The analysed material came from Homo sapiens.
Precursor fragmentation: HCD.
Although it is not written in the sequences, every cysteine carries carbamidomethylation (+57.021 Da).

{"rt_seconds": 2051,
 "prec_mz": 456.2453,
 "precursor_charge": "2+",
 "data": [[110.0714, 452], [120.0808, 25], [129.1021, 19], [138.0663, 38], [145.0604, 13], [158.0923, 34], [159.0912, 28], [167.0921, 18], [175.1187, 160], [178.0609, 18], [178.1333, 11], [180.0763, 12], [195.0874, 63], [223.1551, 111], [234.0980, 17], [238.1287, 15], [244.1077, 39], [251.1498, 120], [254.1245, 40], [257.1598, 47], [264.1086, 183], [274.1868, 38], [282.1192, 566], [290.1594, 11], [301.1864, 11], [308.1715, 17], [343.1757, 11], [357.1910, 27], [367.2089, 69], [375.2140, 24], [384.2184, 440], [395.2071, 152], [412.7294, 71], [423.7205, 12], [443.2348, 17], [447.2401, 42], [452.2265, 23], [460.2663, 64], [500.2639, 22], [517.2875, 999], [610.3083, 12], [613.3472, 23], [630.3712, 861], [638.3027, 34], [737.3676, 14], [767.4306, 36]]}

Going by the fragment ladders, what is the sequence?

The 2+ precursor ion, m/z 456.2453, has neutral mass 910.476 Da.

The y ladder begins at 19.018 (water plus a proton) and is read from the C-terminus:
y1 175.1187: +156.1009 = R
y2 274.1868: +99.0681 = V
y3 460.2663: +186.0795 = W
y4 517.2875: +57.0212 = G
y5 630.3712: +113.0837 = L/I
y6 767.4306: +137.0594 = H
Gap from the last y ion to MH+: 144.05 = possibly G + S

b-ion series, N-terminus onward, starting at 1.007 (a proton):
b2 145.0604: +144.0531 = possibly G + S
b3 282.1192: +137.0588 = H
b4 395.2071: +113.0879 = L/I
b5 452.2265: +57.0194 = G
b6 638.3027: +186.0762 = W
b7 737.3676: +99.0649 = V
Delta (MH+ - H2O - last b): 156.11 = R

Reading, N- to C-terminus: {144.0531}HLGWVR (unresolved stretches are given as masses). L = Leu or Ile.

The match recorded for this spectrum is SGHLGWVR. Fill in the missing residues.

144.0531 Da is SG, whose residues add up to 144.053.
Total: 910.477 Da calculated, 910.476 Da from the precursor.

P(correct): 99%
Matched peaks:
ion	m/z
Imm-H	110.0714
b2	145.0604
y1-NH3	158.0923
Imm-W	159.0912
internal-GH-CO	167.0921
y1	175.1187
internal-GH	195.0874
internal-HL-CO	223.1551
internal-GW	244.1077
internal-HL	251.1498
a3	254.1245
y2-NH3	257.1598
b3-H2O	264.1086
y2	274.1868
b3	282.1192
internal-GHL	308.1715
internal-GWV	343.1757
internal-LGW	357.1910
a4	367.2089
y6 2+	384.2184
b4	395.2071
y7 2+	412.7294
y3-NH3	443.2348
prec-H2O 2+	447.2401
b5	452.2265
y3	460.2663
y4-NH3	500.2639
y4	517.2875
a6	610.3083
y5-NH3	613.3472
y5	630.3712
b6	638.3027
b7	737.3676
y6	767.4306